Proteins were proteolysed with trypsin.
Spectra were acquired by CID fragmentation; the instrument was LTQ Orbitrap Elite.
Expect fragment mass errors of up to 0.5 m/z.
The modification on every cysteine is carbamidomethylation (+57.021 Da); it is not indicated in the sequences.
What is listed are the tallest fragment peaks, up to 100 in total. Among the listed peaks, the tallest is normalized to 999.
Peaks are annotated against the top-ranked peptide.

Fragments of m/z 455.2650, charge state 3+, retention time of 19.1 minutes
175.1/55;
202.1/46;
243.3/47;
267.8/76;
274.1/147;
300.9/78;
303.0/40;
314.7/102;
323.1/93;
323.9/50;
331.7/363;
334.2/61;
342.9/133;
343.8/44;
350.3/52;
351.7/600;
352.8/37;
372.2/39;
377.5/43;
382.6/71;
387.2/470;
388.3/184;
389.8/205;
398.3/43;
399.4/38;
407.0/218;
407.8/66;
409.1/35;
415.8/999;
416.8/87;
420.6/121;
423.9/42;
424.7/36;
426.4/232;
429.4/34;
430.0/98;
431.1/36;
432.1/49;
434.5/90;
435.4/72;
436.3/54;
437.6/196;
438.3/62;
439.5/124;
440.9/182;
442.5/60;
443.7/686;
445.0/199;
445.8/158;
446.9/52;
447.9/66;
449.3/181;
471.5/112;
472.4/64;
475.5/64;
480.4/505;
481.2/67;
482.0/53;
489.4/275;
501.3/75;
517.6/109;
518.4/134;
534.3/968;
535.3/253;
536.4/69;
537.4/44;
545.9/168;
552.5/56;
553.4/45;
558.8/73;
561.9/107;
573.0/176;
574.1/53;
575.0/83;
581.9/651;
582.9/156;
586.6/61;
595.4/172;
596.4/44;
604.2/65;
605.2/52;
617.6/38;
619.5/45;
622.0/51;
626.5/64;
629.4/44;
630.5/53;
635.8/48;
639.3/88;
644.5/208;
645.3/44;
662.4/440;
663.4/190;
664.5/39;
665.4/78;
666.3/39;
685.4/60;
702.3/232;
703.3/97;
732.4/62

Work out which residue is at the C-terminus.
That is arginine (R).

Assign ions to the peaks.
  175.1 y(1)
  274.1 y(2)
  387.2 y(3)
  534.3 y(4)
  662.4 y(5)
  331.7 y(5)++
  581.9 y(9)++
  202.1 b(2)
  702.3 b(6)
  351.7 b(6)++
  415.8 b(7)++
  489.4 b(8)++
  545.9 b(9)++
  595.4 b(10)++
  480.4 b(8)-H2O++
  449.3 precursor-H2O+++
  535.3 y(4) isotope
  663.4 y(5) isotope
  703.3 b(6) isotope

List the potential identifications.
SNKRTDKFIVR (very strong)

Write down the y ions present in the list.
y1, y2, y3, y4, y5 and y9.

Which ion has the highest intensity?
m/z 415.8 is b(7)++: the first 7 residues (SNKRTDK), charge 2+.